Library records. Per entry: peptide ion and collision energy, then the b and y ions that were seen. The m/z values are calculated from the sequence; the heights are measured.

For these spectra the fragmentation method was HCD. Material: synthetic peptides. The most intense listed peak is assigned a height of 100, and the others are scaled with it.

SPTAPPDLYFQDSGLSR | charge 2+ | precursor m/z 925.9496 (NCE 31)
<175.119, 1.4> <y1>
<185.092, 4.5> <b2>
<262.151, 0.9> <y2>
<286.140, 7.2> <b3>
<357.177, 6.5> <b4>
<375.235, 0.4> <y3>
<432.257, 1.1> <y4>
<454.230, 1.0> <b5>
<519.289, 15.2> <y5>
<634.315, 3.0> <y6>
<666.309, 0.3> <b7>
<699.338, 8.0> <y12(2+)>
<747.865, 100.0> <y13(2+)>
<762.374, 4.3> <y7>
<779.393, 0.5> <b8>
<783.383, 1.2> <y14(2+)>
<882.434, 0.4> <y16(2+)>
<909.442, 9.3> <y8>
<942.457, 0.3> <b9>
<1072.506, 9.1> <y9>
<1185.590, 9.9> <y10>
<1300.617, 6.5> <y11>
<1332.611, 0.1> <b12>
<1397.670, 20.2> <y12>
<1494.722, 47.2> <y13>
<1565.759, 3.4> <y14>
<1666.807, 2.8> <y15>

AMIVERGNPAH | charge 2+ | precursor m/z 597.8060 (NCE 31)
<156.077, 100.0> <y1>
<203.085, 13.2> <b2>
<227.114, 2.1> <y2>
<316.169, 6.6> <b3>
<324.167, 14.3> <y3>
<326.170, 0.5> <y6(2+)>
<415.237, 1.1> <b4>
<436.226, 6.8> <b8(2+)>
<438.210, 0.4> <y4>
<440.225, 3.4> <y8(2+)>
<484.753, 1.9> <b9(2+)>
<495.231, 1.1> <y5>
<496.767, 10.0> <y9(2+)>
<520.271, 0.8> <b10(2+)>
<562.287, 4.7> <y10(2+)>
<651.332, 3.4> <y6>
<700.381, 1.7> <b6>
<780.375, 6.8> <y7>
<871.445, 28.5> <b8>
<879.443, 12.6> <y8>
<968.498, 2.2> <b9>
<992.527, 8.9> <y9>
<1039.535, 55.4> <b10>

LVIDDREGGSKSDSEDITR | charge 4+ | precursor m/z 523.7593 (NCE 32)
<175.119, 8.1> <y1>
<213.160, 17.7> <b2>
<276.167, 3.2> <y2>
<389.251, 8.3> <y3>
<504.278, 10.3> <y4>
<512.913, 4.7> <y14(3+)>
<525.757, 3.5> <y9(2+)>
<551.255, 28.9> <y15(3+)>
<589.598, 19.0> <y16(3+)>
<627.292, 100.0> <y17(3+)>
<633.320, 5.4> <y5>
<660.315, 20.4> <y18(3+)>
<720.352, 13.7> <y6>
<826.380, 3.2> <y15(2+)>
<835.379, 9.8> <y7>
<883.893, 7.0> <y16(2+)>
<922.411, 16.4> <y8>

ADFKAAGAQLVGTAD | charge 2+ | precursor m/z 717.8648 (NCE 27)
<134.045, 9.9> <y1>
<187.071, 6.7> <b2>
<205.082, 83.2> <y2>
<306.130, 19.9> <y3>
<334.140, 5.9> <b3>
<363.151, 52.6> <y4>
<366.687, 2.0> <b8(2+)>
<430.717, 52.5> <b9(2+)>
<462.219, 45.4> <y5>
<487.259, 92.6> <b10(2+)>
<533.272, 21.7> <b5>
<536.793, 54.2> <b11(2+)>
<551.299, 1.8> <y12(2+)>
<565.304, 24.0> <b12(2+)>
<575.304, 17.5> <y6>
<604.309, 41.0> <b6>
<615.828, 20.9> <b13(2+)>
<624.833, 1.8> <y13(2+)>
<651.346, 5.4> <b14(2+)>
<661.330, 15.7> <b7>
<703.362, 11.8> <y7>
<732.367, 28.6> <b8>
<774.399, 3.1> <y8>
<831.421, 5.5> <y9>
<860.426, 81.7> <b9>
<902.458, 6.2> <y10>
<973.495, 100.0> <y11>
<973.510, 100.0> <b10>
<1072.579, 78.3> <b11>
<1101.590, 3.5> <y12>
<1129.600, 21.2> <b12>
<1230.648, 8.5> <b13>
<1248.658, 1.8> <y13>

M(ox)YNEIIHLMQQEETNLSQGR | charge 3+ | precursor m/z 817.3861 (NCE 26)
<175.119, 20.1> <y1>
<232.140, 10.1> <y2>
<311.106, 47.6> <b2>
<447.231, 86.3> <y4>
<560.315, 38.2> <y5>
<581.275, 11.5> <b9(2+)>
<581.278, 11.5> <y10(2+)>
<645.305, 20.9> <b10(2+)>
<645.308, 20.9> <y11(2+)>
<674.358, 63.4> <y6>
<775.406, 100.0> <y7>
<835.899, 53.7> <y14(2+)>
<838.376, 16.1> <b13(2+)>
<892.441, 15.6> <y15(2+)>
<904.448, 89.6> <y8>
<917.419, 12.9> <b7>
<948.983, 15.3> <y16(2+)>
<1013.505, 20.8> <y17(2+)>
<1030.503, 15.6> <b8>
<1033.491, 70.4> <y9>
<1070.526, 82.3> <y18(2+)>
<1161.543, 99.7> <b9>
<1161.549, 99.7> <y10>
<1289.602, 51.3> <b10>
<1289.608, 51.3> <y11>
<1420.649, 16.9> <y12>

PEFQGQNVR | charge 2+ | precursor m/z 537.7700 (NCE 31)
<175.119, 17.9> <y1>
<227.103, 79.9> <b2>
<274.187, 4.7> <y2>
<374.171, 21.0> <b3>
<388.230, 7.7> <y3>
<502.230, 10.1> <b4>
<573.310, 56.1> <y5>
<701.369, 41.4> <y6>
<848.437, 100.0> <y7>
<977.480, 36.0> <y8>

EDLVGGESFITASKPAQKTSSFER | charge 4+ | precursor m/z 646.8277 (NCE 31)
<175.119, 4.5> <y1>
<226.119, 1.0> <y3(2+)>
<245.077, 38.8> <b2>
<313.151, 1.4> <y5(2+)>
<358.161, 24.5> <b3>
<427.722, 1.9> <y7(2+)>
<457.229, 2.9> <b4>
<513.271, 4.1> <y14(3+)>
<514.251, 1.4> <b5>
<527.270, 1.3> <y9(2+)>
<538.262, 2.1> <y4>
<550.965, 3.0> <y15(3+)>
<571.272, 1.0> <b6>
<575.796, 20.0> <y10(2+)>
<599.988, 2.4> <y16(3+)>
<625.294, 6.2> <y5>
<628.999, 4.6> <y17(3+)>
<639.844, 7.8> <y11(2+)>
<672.013, 1.7> <y18(3+)>
<683.360, 15.4> <y12(2+)>
<691.020, 2.9> <y19(3+)>
<710.027, 21.9> <y20(3+)>
<718.878, 32.5> <y13(2+)>
<726.342, 12.6> <y6>
<743.050, 6.4> <y21(3+)>
<769.402, 100.0> <y14(2+)>
<825.944, 55.2> <y15(2+)>
<854.437, 6.1> <y7>
<899.478, 17.2> <y16(2+)>
<942.994, 16.9> <y17(2+)>
<982.495, 3.3> <y8>
<1036.026, 2.5> <y19(2+)>
<1053.532, 2.7> <y9>
<1064.537, 11.3> <y20(2+)>
<1114.071, 1.1> <y21(2+)>
<1150.585, 38.7> <y10>
<1278.680, 1.7> <y11>
<1365.712, 1.4> <y12>

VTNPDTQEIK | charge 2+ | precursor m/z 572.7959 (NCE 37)
<147.113, 21.0> <y1>
<201.123, 25.4> <b2>
<260.197, 22.3> <y2>
<315.166, 1.8> <b3>
<389.239, 10.7> <y3>
<412.219, 0.5> <b4>
<415.716, 39.6> <y7(2+)>
<472.738, 1.5> <y8(2+)>
<517.298, 11.0> <y4>
<618.346, 40.3> <y5>
<733.373, 23.4> <y6>
<830.425, 100.0> <y7>
<944.468, 21.8> <y8>
<1045.516, 7.5> <y9>

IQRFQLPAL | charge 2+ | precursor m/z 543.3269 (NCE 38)
<132.102, 14.7> <y1>
<203.139, 9.7> <y2>
<242.150, 8.8> <b2>
<273.163, 1.7> <b4(2+)>
<300.192, 64.6> <y3>
<337.193, 12.7> <b5(2+)>
<393.735, 3.2> <b6(2+)>
<398.251, 15.7> <b3>
<413.276, 3.2> <y4>
<442.261, 2.4> <b7(2+)>
<545.319, 13.8> <b4>
<673.378, 100.0> <b5>
<786.462, 91.6> <b6>
<844.504, 10.1> <y7>
<883.515, 2.0> <b7>
<954.552, 14.8> <b8>
<972.562, 7.5> <y8>

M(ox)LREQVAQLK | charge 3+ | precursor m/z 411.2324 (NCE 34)
<147.113, 100.0> <y1>
<230.150, 6.3> <y4(2+)>
<260.197, 72.9> <y2>
<388.255, 14.5> <y3>
<459.293, 97.1> <y4>
<486.285, 18.2> <y8(2+)>
<542.827, 13.2> <y9(2+)>
<546.270, 9.7> <b4>
<558.361, 18.7> <y5>
<674.329, 23.2> <b5>

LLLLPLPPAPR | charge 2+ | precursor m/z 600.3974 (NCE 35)
<175.119, 11.0> <y1>
<227.175, 100.0> <b2>
<269.161, 10.4> <y5(2+)>
<272.172, 2.4> <y2>
<340.259, 29.9> <b3>
<374.229, 11.0> <y7(2+)>
<537.314, 14.0> <y5>
<747.451, 64.1> <y7>
<860.535, 7.6> <y8>
<973.619, 5.1> <y9>

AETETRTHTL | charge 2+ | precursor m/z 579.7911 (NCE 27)
<201.087, 48.1> <b2>
<233.150, 46.5> <y2>
<302.135, 11.1> <b3>
<364.706, 3.2> <y6(2+)>
<370.208, 7.0> <y3>
<429.227, 5.0> <y7(2+)>
<431.177, 3.6> <b4>
<463.720, 49.2> <b8(2+)>
<471.256, 11.8> <y4>
<479.751, 74.8> <y8(2+)>
<514.244, 100.0> <b9(2+)>
<544.273, 18.6> <y9(2+)>
<627.357, 7.6> <y5>
<688.326, 6.3> <b6>
<728.405, 33.3> <y6>
<789.374, 15.3> <b7>
<857.448, 29.0> <y7>
<926.433, 58.1> <b8>
<958.495, 90.2> <y8>